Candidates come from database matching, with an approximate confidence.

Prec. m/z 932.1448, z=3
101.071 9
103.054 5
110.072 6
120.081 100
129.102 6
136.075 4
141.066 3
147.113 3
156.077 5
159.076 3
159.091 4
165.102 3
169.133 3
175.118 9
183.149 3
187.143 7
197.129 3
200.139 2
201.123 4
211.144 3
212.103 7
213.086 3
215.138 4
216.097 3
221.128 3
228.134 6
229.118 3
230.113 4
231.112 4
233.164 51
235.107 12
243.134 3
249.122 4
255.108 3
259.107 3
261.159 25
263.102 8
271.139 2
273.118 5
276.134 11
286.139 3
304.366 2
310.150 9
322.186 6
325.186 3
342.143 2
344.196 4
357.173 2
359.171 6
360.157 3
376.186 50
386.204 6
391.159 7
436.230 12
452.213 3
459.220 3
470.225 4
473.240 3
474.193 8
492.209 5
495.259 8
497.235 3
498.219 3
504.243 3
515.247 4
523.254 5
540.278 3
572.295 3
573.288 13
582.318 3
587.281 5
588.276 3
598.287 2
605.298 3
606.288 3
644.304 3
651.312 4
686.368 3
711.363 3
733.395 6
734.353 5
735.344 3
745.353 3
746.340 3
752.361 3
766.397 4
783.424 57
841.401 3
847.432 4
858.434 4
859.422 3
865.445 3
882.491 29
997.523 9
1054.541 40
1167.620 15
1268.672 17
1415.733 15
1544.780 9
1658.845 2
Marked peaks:
175.118: y1 +R
322.186: y2 +F
436.230: y3 +N
573.288: y4 +H
686.368: y5 +L
783.424: y6 +P
882.491: y7 +V
997.523: y8 +D
1054.541: y9 +G
1167.620: y10 +I
1268.672: y11 +T
1415.733: y12 +F
1544.780: y13 +E
261.159: b2 +FL
376.186: b3 +D
523.254: b4 +F
651.312: b5 +Q
752.361: b6 +T
865.445: b7 +I
766.397: y6-NH3
734.353: b6-H2O
847.432: b7-H2O
233.164: a2
495.259: a4
141.066: internal GT-H2O
159.076: internal GT
169.133: internal VP-CO
183.149: internal PL-CO
187.143: internal TI-CO
197.129: internal VP
200.139: internal NL-CO
201.123: internal LD-CO
211.144: internal PL
212.103: internal QT-H2O
215.138: internal TI
216.097: internal TN
221.128: internal FT-CO
228.134: internal NL
229.118: internal LD
230.113: internal QT
231.112: internal FT-H2O
235.107: internal DF-CO
243.134: internal LE
249.122: internal FT
255.108: internal GTN-H2O
263.102: internal DF
273.118: internal GTN
276.134: internal FQ
286.139: internal IGD
357.173: internal NLE
386.204: internal IGTN
391.159: internal DFQ
492.209: internal DFQT
504.243: internal LDFQ
101.071: imm. Q
110.072: imm. H
120.081: imm. F
Best candidate: FLDFQTIGTNLEFTIGDVPLHNFR
ID confidence: 99%
Chemical formula: C130H192N32O37
Monoisotopic mass: 2793.4126 Da
Cleavages seen: 19 of 23
Measured neutral mass: 2793.413 Da

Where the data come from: Organism(s): Prorocentrum donghaiense. The proteins underwent trypsin digestion. Instrument: Q Exactive HF; fragmentation: HCD.